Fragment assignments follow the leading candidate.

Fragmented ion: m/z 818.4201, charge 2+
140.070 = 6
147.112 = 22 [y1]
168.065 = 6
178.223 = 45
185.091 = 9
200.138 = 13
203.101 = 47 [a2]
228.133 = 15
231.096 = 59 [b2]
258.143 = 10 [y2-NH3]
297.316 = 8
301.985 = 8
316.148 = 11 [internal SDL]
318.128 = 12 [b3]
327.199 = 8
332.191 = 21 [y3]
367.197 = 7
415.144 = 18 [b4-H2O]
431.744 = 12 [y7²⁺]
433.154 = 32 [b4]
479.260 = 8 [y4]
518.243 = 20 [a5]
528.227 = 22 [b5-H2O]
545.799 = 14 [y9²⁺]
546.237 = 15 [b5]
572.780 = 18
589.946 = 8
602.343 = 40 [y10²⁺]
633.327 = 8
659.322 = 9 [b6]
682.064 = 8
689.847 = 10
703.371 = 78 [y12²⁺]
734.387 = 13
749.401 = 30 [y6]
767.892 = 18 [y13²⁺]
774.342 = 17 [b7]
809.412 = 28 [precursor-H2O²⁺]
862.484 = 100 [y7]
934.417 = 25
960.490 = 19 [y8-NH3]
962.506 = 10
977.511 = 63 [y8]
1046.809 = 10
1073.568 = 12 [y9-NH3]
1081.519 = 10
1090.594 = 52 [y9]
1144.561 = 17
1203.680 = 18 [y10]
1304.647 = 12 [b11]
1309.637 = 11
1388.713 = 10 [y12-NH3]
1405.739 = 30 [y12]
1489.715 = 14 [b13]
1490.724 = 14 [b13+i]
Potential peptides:
- TESDLLDIRNFGQK - 99%
Modifications: none
Chemical formula: C70H114N20O25
Calculated monoisotopic mass: 1634.8264 Da
Error: -0.5 ppm
Share of listed intensity explained: 76%
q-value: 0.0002
Precursor neutral mass: 1634.826 Da
Residues the ladder does not order: R9-N10, G12-Q13

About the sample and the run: The sample originates from Mycolicibacterium smegmatis. The digest was prepared with trypsin. Fragmentation: HCD; instrument: Orbitrap Fusion Lumos.